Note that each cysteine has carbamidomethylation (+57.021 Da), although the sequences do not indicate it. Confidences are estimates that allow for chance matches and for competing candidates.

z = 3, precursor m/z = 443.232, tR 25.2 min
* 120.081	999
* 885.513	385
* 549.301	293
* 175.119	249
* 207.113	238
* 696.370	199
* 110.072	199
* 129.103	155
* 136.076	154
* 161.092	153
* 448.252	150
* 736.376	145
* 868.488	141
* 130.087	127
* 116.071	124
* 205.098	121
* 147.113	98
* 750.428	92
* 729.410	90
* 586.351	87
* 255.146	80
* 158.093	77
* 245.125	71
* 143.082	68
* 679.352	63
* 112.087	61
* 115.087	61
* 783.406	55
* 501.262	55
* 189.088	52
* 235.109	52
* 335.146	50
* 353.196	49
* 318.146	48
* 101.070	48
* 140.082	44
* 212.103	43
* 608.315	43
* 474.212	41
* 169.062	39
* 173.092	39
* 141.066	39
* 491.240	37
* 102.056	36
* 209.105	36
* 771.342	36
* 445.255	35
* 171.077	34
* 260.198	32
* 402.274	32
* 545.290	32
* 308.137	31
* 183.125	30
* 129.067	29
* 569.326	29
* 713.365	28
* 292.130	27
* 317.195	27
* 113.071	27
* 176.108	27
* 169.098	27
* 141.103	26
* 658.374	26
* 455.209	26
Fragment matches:
mz,ion
147.11,y1 +K
260.20,y2 +L
402.27,y4 +AA
750.43,y7 +PNH
129.10,y1-H2O
130.09,y1-NH3
169.06,b2-NH3
771.34,b8-H2O
101.07,a1
158.09,a2
491.24,internal PNHAA
110.07,imm. H
120.08,imm. F
Possible identities:
1. QGASFSPNHAALK [0.90]
PTMs: none
Chemical formula: C58H90N18O18
Theoretical neutral mass: 1326.6680 Da
Intensity explained: 33%
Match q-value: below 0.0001
Protein: Alpha-2-macroglobulin domain-containing protein (HMPREF9195_01660, A0AA87NR55)
Location: 851-863
Precursor neutral mass: 1326.674 Da

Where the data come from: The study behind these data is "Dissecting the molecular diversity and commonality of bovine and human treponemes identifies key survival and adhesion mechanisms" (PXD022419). Sample details: material: cell pellet. Protein digestion was performed with trypsin. Instrument used: Q Exactive.